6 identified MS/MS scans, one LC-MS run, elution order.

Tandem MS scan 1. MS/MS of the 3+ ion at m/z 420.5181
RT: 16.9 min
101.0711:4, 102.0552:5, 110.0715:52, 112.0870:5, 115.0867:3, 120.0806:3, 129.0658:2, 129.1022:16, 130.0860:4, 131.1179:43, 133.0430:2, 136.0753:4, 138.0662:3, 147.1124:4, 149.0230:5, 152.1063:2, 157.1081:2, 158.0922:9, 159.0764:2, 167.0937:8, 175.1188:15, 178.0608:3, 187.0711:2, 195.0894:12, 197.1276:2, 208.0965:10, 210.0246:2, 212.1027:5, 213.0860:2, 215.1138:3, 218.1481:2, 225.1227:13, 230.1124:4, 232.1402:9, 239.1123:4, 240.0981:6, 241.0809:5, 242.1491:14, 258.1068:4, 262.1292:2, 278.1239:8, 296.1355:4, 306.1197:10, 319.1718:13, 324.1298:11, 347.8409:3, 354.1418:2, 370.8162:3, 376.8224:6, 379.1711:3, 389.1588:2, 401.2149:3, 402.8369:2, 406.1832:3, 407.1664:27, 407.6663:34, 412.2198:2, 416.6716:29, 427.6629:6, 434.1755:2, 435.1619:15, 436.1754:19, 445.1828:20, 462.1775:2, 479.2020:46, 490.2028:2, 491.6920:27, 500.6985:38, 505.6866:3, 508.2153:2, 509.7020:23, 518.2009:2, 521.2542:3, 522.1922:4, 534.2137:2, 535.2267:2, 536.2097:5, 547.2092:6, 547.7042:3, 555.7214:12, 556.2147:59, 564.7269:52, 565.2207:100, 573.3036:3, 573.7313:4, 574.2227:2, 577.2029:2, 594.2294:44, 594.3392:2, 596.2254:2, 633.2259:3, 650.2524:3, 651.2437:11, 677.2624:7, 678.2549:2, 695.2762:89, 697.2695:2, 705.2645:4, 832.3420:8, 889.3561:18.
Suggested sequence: LQEGHTDC[Carbamidomethyl]SGR (prob. 99%)
PTMs: carbamidomethylation on C8; Monoisotopic mass: 1258.5360 Da; Precursor error: -2.8 ppm; Backbone bonds with an ion: 10 of 10; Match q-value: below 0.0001; From protein: Scavenger receptor cysteine-rich type 1 protein M130 (Cd163, Q2VLH6); Taxon: Mus musculus; Precursor neutral mass: 1258.532 Da
Peaks accounted for:
101.07 → imm(Q)
102.06 → imm(E)
110.07 → imm(H)
112.09 → imm(R-NH3)
133.04 → imm(C(cam))
157.11 → y1-H2O
158.09 → y1-NH3
159.08 → internal EG-CO
167.09 → internal GH-CO
175.12 → y1
187.07 → internal EG
195.09 → internal GH
215.11 → y2-NH3
225.12 → b2-NH3
230.11 → internal QE-CO
232.14 → y2
239.11 → internal HT
240.10 → internal QE-H2O
242.15 → b2
258.11 → internal QE
278.12 → internal GHT-H2O
296.14 → internal GHT
306.12 → internal EGH-H2O
319.17 → y3
324.13 → internal EGH
354.14 → internal HTD
407.67 → y7-H2O++
416.67 → y7++
436.18 → y8-H2O++
445.18 → y8++
462.18 → y4-NH3
479.20 → y4
500.70 → y9-H2O++
509.70 → y9++
534.21 → b10-H2O++
564.73 → y10-H2O++
565.22 → y10-NH3++
573.73 → y10++
577.20 → y5-NH3
594.23 → y5
677.26 → y6-H2O
678.25 → y6-NH3
695.28 → y6
832.34 → y7
889.36 → y8

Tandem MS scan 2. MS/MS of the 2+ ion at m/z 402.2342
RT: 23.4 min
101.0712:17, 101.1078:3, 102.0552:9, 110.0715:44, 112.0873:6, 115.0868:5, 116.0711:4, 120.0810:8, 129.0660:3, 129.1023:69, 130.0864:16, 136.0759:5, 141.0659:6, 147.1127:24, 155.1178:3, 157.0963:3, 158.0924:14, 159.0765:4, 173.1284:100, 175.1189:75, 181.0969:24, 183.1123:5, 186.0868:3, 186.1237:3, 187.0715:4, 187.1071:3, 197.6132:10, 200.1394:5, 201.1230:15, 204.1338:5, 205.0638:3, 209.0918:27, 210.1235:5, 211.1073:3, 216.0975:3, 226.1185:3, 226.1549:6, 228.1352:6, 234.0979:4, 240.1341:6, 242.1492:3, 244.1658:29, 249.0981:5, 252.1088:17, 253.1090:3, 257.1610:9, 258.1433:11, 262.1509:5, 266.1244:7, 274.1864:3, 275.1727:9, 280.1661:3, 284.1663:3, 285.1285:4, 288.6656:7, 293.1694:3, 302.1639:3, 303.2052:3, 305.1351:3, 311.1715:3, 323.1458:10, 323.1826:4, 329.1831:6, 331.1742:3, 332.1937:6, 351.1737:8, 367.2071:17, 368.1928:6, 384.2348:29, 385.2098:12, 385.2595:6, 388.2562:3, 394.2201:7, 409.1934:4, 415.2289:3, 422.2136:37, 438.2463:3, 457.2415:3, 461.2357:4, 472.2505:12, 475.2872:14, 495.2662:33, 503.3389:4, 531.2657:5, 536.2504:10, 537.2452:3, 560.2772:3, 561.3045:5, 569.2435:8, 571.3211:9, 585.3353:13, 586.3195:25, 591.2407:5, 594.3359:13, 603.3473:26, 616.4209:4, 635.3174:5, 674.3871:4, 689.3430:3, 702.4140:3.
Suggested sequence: TVQSLQK (prob. 99%)
PTMs: none; Monoisotopic mass: 802.4549 Da; Precursor error: -1.3 ppm; Backbone bonds with an ion: 6 of 6; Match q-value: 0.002; From protein: Rho GTPase-activating protein 25 (Arhgap25, Q8BYW1); Taxon: Mus musculus; Precursor neutral mass: 802.454 Da
Peaks accounted for:
101.07 → imm(Q)
101.11 → imm(K)
129.10 → y1-H2O
130.09 → y1-NH3
147.11 → y1
173.13 → a2
183.11 → b2-H2O
201.12 → b2
257.16 → y2-H2O
258.14 → y2-NH3
275.17 → y2
293.17 → y5-H2O++
311.17 → b3-H2O
329.18 → b3
388.26 → y3
457.24 → internal QSLQ
475.29 → y4
585.34 → y5-H2O
586.32 → y5-NH3
603.35 → y5
702.41 → y6

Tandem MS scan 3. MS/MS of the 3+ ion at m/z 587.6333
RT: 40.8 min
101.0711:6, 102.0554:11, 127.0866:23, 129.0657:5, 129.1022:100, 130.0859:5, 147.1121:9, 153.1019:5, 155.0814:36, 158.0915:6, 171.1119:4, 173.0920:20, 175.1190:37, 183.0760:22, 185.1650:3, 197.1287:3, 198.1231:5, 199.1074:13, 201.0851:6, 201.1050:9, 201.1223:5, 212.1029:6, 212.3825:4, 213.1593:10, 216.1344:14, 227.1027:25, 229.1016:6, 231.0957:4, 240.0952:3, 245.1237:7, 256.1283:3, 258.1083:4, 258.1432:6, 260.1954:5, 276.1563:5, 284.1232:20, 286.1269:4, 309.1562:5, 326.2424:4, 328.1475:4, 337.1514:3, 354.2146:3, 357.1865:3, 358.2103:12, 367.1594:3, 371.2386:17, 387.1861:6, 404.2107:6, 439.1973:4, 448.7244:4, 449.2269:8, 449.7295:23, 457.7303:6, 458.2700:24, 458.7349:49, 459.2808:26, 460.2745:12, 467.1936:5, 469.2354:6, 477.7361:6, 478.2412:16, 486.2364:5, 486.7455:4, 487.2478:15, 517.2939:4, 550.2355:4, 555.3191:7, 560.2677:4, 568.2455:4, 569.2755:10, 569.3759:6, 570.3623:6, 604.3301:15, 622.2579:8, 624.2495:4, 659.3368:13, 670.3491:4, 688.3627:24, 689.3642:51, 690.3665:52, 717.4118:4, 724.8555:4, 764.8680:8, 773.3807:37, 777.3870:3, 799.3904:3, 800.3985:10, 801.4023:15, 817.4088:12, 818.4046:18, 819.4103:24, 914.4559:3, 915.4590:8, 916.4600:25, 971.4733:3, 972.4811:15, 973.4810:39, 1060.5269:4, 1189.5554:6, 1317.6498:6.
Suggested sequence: SKPMKEDNNLSLQEK (prob. 90%)
PTMs: none; Monoisotopic mass: 1759.8774 Da; Precursor error: +0.4 ppm; Backbone bonds with an ion: 11 of 14; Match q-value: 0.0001; From protein: Ras GTPase-activating-like protein IQGAP1 (Iqgap1, Q9JKF1); Taxon: Mus musculus; Precursor neutral mass: 1759.878 Da
Peaks accounted for:
101.07 → imm(Q)
102.06 → imm(E)
129.10 → y1-H2O
130.09 → y1-NH3
147.11 → y1
198.12 → b2-H2O
199.11 → b2-NH3
216.13 → b2
258.14 → y2-H2O
276.16 → y2
387.19 → y3-NH3
404.21 → y3
517.29 → y4
604.33 → y5
659.34 → y11++
670.35 → b12-H2O++
717.41 → y6
724.86 → y12++
764.87 → y13-NH3++
773.38 → y13++
799.39 → b14-NH3++
1060.53 → y9
1189.56 → y10
1317.65 → y11

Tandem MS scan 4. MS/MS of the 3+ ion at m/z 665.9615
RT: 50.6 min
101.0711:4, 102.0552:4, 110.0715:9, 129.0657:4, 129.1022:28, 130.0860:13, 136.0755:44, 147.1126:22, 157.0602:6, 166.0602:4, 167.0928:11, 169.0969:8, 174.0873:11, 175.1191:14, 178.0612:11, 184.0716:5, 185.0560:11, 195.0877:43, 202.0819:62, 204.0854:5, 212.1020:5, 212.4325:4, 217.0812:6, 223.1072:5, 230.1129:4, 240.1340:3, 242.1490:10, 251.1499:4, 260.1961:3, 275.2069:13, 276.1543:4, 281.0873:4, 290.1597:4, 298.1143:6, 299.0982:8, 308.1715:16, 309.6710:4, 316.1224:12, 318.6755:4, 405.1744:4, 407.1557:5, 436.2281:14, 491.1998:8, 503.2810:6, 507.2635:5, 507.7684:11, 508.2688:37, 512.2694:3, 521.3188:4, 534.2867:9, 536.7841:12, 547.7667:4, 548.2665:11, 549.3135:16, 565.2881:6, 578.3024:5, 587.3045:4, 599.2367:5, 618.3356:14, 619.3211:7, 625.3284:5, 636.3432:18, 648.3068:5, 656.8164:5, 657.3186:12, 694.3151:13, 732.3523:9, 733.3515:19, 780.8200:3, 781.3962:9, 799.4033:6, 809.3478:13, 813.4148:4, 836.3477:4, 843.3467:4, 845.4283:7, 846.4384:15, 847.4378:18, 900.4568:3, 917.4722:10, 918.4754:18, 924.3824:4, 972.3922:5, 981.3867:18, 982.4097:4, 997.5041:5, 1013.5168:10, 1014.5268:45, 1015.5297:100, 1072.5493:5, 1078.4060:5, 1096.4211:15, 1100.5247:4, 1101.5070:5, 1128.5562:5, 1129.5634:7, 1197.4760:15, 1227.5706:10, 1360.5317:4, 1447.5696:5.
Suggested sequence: GHIQLSYTDGDDC[Carbamidomethyl]GSDKK (prob. 99%)
PTMs: carbamidomethylation on C13; Monoisotopic mass: 1994.8640 Da; Precursor error: -0.7 ppm; Backbone bonds with an ion: 14 of 17; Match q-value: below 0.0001; From protein: Cation-independent mannose-6-phosphate receptor (Igf2r, Q07113); Taxon: Mus musculus; Precursor neutral mass: 1994.863 Da
Peaks accounted for:
101.07 → imm(Q)
110.07 → imm(H)
129.10 → y1-H2O
130.09 → y1-NH3
136.08 → imm(Y)
147.11 → y1
167.09 → a2
195.09 → b2
275.21 → y2
290.16 → b3-H2O
308.17 → b3
309.67 → b6-H2O++
318.68 → b6++
405.17 → y7++
436.23 → b4
491.20 → y9++
521.32 → a5
534.29 → y5
549.31 → b5
599.24 → y11++
618.34 → b6-H2O
619.32 → b6-NH3
636.34 → b6
694.32 → y6
780.82 → y14++
781.40 → b7-H2O
799.40 → b7
809.35 → y7
836.35 → y15-NH3++
900.46 → b8
924.38 → y8
981.39 → y9
1078.41 → y10-H2O
1096.42 → y10
1197.48 → y11
1360.53 → y12
1447.57 → y13

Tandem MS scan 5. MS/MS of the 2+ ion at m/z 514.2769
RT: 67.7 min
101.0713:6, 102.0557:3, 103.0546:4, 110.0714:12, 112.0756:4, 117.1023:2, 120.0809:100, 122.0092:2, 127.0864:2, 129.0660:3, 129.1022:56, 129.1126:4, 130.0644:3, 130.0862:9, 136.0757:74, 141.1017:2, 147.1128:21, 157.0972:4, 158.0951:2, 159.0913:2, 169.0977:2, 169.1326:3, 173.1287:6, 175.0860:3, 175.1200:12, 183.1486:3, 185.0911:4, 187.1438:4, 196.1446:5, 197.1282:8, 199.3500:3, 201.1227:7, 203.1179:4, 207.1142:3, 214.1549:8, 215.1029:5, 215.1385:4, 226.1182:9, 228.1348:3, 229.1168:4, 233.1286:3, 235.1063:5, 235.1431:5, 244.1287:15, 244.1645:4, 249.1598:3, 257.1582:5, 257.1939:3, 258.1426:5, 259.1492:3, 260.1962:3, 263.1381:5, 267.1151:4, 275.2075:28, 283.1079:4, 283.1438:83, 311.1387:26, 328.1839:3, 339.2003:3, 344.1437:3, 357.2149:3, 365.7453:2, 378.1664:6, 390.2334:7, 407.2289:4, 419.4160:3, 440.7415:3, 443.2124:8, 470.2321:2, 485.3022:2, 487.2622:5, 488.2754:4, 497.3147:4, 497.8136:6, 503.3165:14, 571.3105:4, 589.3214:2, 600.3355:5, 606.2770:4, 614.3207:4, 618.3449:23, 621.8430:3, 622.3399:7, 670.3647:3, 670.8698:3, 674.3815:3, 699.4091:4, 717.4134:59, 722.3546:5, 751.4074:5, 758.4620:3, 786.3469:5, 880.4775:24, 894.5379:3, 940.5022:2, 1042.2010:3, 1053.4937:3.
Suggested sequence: FYVDLDKK (prob. 99%)
PTMs: none; Monoisotopic mass: 1026.5386 Da; Precursor error: +0.6 ppm; Backbone bonds with an ion: 7 of 7; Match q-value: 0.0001; Precursor neutral mass: 1026.539 Da
Peaks accounted for:
120.08 → imm(F)
129.10 → y1-H2O
130.09 → y1-NH3
136.08 → imm(Y)
147.11 → y1
201.12 → internal DL-CO
215.10 → internal VD
229.12 → internal DL
235.14 → internal YV-CO
244.13 → internal DK
263.14 → internal YV
275.21 → y2
283.14 → a2
311.14 → b2
328.18 → internal VDL
344.14 → internal DLD
357.21 → internal LDK
378.17 → internal YVD
390.23 → y3
440.74 → y7++
443.21 → internal VDLD
503.32 → y4
600.34 → y5-H2O
618.34 → y5
699.41 → y6-H2O
717.41 → y6
880.48 → y7

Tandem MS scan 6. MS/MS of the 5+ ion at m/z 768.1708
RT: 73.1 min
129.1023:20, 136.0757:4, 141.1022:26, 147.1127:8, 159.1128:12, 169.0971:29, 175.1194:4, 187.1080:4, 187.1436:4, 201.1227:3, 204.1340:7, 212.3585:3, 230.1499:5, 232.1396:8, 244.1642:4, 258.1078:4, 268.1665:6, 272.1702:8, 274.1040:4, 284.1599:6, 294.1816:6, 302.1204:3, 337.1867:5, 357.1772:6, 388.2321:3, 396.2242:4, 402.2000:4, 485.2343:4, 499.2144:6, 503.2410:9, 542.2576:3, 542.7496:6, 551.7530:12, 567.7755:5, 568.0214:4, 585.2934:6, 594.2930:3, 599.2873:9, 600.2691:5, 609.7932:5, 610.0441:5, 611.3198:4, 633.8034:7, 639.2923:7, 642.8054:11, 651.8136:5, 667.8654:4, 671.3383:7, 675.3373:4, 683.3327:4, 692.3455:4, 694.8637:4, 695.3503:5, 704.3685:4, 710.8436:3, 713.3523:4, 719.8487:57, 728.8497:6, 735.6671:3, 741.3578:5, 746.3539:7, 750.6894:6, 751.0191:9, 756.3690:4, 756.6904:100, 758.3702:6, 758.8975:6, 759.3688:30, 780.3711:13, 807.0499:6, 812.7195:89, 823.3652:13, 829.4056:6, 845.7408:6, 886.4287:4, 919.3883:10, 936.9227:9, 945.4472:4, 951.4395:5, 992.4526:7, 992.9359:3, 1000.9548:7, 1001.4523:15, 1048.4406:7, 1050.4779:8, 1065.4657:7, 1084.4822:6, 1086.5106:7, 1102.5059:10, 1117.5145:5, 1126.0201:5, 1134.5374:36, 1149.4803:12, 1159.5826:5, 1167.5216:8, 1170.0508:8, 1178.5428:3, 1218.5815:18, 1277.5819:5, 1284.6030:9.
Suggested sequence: TKGDTPASAGDTLSVPAPAVQHEDTIKTEC[Carbamidomethyl]PNTNEGK (prob. 99%)
PTMs: carbamidomethylation on C30; Monoisotopic mass: 3835.8170 Da; Precursor error: +0.2 ppm; Backbone bonds with an ion: 24 of 36; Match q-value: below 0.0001; From protein: MICOS complex subunit MIC60 (Immt, E9PVS5); Taxon: Mus musculus; Precursor neutral mass: 3835.818 Da
Peaks accounted for:
129.10 → y1-H2O
141.10 → internal PA-CO
147.11 → y1
169.10 → internal PA
187.11 → y2-NH3
201.12 → internal LS
204.13 → y2
230.15 → b2
268.17 → internal VPA
274.10 → internal GDT
284.16 → internal SVP
337.19 → internal PAPA
357.18 → internal TPAS
396.22 → internal PAVQ
402.20 → b4
485.23 → b5-H2O
499.21 → internal PASAGD
503.24 → b5
542.75 → b12-H2O++
551.75 → b12++
599.29 → b13-H2O++
639.29 → y11++
642.81 → b14-H2O++
651.81 → b14++
671.34 → b7
692.35 → b15-H2O++
741.36 → y7-H2O
746.35 → y13++
756.69 → y20+++
758.37 → b8
759.37 → y7
780.37 → y21+++
812.72 → y22+++
829.41 → b9
845.74 → y23+++
886.43 → b10
919.39 → y8
936.92 → y16++
992.45 → y17-NH3++
1000.95 → y17++
1001.45 → b11
1048.44 → y9
1050.48 → y18++
1084.48 → b12-H2O
1102.51 → b12
1126.02 → y20-NH3++
1134.54 → y20++
1149.48 → y10
1170.05 → y21++
1218.58 → y22++
1277.58 → y11
1284.60 → b14-H2O

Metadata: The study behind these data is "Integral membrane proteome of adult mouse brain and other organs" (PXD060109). This sample is of Mus musculus origin. Sample details: genotype: wild type; material: spleen; extract: integral membrane fraction (carbonate-extracted); time: adult. Peptides were produced with trypsin as the protease.